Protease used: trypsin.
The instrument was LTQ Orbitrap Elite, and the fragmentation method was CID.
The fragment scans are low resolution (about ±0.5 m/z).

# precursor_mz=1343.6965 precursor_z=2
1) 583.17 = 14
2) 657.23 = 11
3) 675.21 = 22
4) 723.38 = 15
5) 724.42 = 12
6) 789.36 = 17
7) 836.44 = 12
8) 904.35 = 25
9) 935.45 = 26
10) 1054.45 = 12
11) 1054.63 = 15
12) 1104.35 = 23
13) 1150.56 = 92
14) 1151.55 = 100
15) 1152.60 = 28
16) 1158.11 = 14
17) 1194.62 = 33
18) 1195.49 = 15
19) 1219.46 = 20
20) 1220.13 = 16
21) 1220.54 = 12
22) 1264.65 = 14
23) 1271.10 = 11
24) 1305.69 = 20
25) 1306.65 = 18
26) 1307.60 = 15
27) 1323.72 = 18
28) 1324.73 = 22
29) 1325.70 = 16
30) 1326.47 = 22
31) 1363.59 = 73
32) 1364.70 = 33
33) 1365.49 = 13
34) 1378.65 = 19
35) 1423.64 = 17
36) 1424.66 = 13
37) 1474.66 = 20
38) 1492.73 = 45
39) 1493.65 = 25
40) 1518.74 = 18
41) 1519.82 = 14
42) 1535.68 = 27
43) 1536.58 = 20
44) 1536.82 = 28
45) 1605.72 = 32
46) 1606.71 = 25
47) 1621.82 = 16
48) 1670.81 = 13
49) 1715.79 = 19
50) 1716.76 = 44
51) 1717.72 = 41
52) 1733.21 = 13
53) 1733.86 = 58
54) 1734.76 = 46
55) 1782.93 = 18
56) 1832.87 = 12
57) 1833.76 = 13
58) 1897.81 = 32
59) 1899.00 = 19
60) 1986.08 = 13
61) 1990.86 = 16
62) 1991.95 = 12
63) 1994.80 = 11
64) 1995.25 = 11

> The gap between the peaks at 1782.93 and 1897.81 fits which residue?
Gap of 114.88 observed, consistent with residue mass 115.03 for aspartate (D).

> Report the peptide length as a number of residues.
26 amino acid residues.

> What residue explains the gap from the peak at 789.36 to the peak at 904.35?
Observed difference: 114.99. Matching residue: aspartate (D). Residue mass: 115.03.

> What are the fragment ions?
583.17 [b6]; 657.23 [y6-H2O]; 675.21 [y6]; 789.36 [y7]; 836.44 [b9-H2O]; 904.35 [y8]; 935.45 [b10-H2O]; 1104.35 [y10]; 1194.62 [b12]; 1195.49 [b12 13C]; 1219.46 [y11]; 1305.69 [b13-H2O]; 1323.72 [b13]; 1363.59 [y13]; 1364.70 [y13 13C]; 1474.66 [y14-H2O]; 1492.73 [y14]; 1493.65 [y14 13C]; 1605.72 [y15]; 1606.71 [y15 13C]; 1715.79 [y16-H2O]; 1716.76 [y16-NH3]; 1717.72 [y16-NH3 13C]; 1733.86 [y16]; 1734.76 [y16 13C]; 1782.93 [b18]; 1832.87 [y17]; 1833.76 [y17 13C]; 1897.81 [b19]; 1899.00 [b19 13C]; 1990.86 [y19]; 1991.95 [y19 13C]; 1994.80 [b20-NH3]

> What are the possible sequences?
1) VIAALDLGTVQLEGSDSLDNPNAVFK (0.99)

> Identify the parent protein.
Peptidase (B5P46_04160, A0A4Q1UAT3, Rhizobium leguminosarum), residues 400 to 425; it is shared, with other genes numbering 13.